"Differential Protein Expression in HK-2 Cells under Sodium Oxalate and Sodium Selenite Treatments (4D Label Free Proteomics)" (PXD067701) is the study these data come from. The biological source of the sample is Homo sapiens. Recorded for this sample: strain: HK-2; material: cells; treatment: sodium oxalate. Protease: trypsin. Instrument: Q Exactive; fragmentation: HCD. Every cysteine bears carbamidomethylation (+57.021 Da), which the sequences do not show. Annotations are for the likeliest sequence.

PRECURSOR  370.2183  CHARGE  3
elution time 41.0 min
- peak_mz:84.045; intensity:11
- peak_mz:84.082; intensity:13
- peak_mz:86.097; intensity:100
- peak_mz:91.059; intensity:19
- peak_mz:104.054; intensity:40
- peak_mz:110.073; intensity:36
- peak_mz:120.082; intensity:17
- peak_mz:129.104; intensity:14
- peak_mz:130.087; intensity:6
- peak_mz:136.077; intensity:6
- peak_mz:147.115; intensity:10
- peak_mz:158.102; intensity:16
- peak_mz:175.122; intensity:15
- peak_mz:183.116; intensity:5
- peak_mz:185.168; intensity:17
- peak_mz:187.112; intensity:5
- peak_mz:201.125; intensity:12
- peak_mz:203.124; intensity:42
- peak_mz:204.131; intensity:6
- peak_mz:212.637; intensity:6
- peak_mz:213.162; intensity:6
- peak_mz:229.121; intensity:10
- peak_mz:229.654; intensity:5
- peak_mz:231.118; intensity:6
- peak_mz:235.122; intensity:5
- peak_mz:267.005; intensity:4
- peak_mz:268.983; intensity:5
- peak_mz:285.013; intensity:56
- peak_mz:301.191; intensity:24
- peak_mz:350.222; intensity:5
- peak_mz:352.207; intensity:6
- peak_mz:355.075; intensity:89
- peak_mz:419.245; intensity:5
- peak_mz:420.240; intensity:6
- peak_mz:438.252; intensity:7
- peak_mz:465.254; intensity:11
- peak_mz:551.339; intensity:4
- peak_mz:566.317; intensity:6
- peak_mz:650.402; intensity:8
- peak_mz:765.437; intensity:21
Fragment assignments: y1 (147.115) | y3 (301.191) | y4 (438.252) | y5 (551.339) | y6 (650.402) | y7 (765.437) | b2 (231.118) | y1-18 (129.104) | y1-17 (130.087) | y2-17 (187.112) | y4-18 (420.240) | a2 (203.124) | int. VI-28 (185.168) | int. ID-28 (201.125) | int. VI (213.162) | int. ID (229.121) | int. HP (235.122) | int. VLH (350.222) | int. DVLH (465.254) | imm(K-17) (84.082) | imm(L/I) (86.097) | imm(M) (104.054) | imm(H) (110.073)
Sequence: MVIDVLHPGK (confidence 90%)
Mods: none; Elemental formula: C50H85N13O13S; Explained intensity: 60%; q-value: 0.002; Neutral mass: 1107.633 Da; Peptide ends: one end was not made by the enzyme; Residues the ladder does not order: M1-V2, P8-G9